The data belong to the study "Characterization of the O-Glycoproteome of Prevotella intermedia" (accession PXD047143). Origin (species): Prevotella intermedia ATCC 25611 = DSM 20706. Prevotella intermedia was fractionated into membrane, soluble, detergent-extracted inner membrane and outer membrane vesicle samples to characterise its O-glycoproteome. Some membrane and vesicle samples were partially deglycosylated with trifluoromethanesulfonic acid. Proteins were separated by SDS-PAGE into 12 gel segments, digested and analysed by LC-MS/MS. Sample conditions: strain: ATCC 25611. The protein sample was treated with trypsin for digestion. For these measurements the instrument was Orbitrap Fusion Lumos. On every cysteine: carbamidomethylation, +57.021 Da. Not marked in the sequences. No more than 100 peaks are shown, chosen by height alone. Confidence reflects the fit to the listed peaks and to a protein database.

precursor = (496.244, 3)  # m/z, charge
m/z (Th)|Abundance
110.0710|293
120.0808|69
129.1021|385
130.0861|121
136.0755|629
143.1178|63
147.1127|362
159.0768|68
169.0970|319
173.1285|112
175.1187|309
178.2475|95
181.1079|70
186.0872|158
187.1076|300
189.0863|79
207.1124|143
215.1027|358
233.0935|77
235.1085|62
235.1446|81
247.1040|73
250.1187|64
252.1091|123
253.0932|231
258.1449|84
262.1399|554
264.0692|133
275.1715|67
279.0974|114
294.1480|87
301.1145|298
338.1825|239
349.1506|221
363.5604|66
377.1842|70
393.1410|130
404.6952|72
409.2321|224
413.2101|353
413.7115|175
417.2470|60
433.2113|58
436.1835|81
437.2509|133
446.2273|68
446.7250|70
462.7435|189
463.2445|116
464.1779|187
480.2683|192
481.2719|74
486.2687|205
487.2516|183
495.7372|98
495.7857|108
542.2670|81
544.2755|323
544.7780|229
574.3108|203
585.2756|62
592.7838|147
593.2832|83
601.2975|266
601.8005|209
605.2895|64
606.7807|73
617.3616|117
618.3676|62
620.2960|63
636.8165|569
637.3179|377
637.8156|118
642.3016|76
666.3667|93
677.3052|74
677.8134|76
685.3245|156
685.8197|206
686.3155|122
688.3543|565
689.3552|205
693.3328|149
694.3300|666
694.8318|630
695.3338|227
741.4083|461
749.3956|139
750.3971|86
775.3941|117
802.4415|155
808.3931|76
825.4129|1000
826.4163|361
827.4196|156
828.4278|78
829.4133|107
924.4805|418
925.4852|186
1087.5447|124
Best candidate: no confident match
Neutral mass: 1485.710 Da